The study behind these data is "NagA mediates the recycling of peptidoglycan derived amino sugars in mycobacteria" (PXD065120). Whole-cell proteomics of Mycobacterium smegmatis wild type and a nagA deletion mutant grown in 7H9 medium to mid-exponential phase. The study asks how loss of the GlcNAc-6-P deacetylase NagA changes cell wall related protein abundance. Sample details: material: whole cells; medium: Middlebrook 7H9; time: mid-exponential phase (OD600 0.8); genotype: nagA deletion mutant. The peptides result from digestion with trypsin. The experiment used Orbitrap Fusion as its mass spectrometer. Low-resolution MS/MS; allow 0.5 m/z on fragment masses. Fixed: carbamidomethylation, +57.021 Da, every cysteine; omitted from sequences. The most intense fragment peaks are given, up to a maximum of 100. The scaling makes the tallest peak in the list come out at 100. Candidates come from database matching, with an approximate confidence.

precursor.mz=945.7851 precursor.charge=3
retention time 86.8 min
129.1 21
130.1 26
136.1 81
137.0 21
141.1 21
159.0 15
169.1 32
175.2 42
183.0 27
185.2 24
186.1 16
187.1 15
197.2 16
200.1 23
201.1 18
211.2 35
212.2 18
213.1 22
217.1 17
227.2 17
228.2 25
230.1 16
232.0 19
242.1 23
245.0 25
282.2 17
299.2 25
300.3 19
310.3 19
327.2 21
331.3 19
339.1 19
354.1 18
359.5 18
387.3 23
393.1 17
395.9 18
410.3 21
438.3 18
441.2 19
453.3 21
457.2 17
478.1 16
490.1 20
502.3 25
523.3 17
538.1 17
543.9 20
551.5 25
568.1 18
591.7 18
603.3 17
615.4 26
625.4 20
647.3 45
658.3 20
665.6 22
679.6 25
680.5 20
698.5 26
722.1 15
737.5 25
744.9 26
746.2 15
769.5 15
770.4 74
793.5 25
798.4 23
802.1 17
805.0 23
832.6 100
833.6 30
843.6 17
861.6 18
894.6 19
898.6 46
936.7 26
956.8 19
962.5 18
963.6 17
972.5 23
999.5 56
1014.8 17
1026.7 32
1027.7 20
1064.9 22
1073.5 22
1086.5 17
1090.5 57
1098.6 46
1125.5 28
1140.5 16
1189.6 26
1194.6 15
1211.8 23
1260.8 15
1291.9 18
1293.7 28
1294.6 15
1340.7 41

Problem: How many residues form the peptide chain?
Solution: It has 24 residues.

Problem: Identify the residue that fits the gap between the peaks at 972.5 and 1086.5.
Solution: Spacing 114.0 -> asparagine (N), residue mass 114.0.

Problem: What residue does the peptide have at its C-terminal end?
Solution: That is arginine (R).

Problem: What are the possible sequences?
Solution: {"FFSHQPDLNYDNPAVQEAM[+15.9949]LDVLR": "99%"}

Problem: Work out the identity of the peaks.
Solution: imm Y = 136.1, y9 = 1090.5, b5 = 647.3, y1 = 175.2, y12-NH3 = 1340.7, y5 = 615.4, y10 = 1189.6, y4 = 502.3, y12++ = 679.6, y3 = 387.3, b8 = 972.5, b10++ = 625.4, b9++ = 543.9, y8 = 962.5, b9 = 1086.5, y11 = 1260.8

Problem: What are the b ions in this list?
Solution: b5, b8, b9 and b10.

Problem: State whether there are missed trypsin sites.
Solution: No site was missed.

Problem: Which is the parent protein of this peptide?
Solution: Trehalose synthase/amylase TreS (treS, A0R6E0), residues 194 to 217.

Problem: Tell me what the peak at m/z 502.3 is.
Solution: The signal at m/z 502.3 is annotated y4: the last 4 residues (DVLR), charge 1+.